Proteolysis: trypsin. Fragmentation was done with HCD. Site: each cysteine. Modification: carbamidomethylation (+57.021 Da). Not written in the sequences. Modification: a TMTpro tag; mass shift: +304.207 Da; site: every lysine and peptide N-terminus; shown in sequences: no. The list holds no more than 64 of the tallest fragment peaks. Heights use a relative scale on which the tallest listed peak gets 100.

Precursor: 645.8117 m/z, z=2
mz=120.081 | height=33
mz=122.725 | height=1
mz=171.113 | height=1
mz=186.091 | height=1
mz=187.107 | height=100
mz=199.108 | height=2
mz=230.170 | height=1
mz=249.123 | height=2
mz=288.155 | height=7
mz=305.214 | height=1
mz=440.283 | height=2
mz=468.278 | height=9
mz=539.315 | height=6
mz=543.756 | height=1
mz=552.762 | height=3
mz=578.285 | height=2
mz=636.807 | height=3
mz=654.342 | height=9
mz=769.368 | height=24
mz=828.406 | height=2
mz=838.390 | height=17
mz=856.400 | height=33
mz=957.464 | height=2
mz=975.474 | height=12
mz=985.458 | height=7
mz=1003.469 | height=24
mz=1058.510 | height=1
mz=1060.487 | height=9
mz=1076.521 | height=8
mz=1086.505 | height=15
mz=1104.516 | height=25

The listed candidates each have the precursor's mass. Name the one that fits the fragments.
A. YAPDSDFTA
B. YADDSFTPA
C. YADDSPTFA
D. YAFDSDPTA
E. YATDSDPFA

(B)
The b and y ion matches total 2 for A, 9 for B, 5 for C, 4 for D and 3 for E.

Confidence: very high, 99%
Identified fragments:
187.107	y2
856.400	b5
120.081	imm F
1104.516	b7
1003.469	b6
769.368	b4
838.390	b5-H2O
1086.505	b7-H2O
975.474	a6
654.342	b3
468.278	b1
1076.521	a7
985.458	b6-H2O
288.155	y3
539.315	b2
636.807	prec-H2O^2
828.406	a5
440.283	a1
249.123	internal-FT
199.108	internal-TP
171.113	internal-TP-CO
305.214	intact tag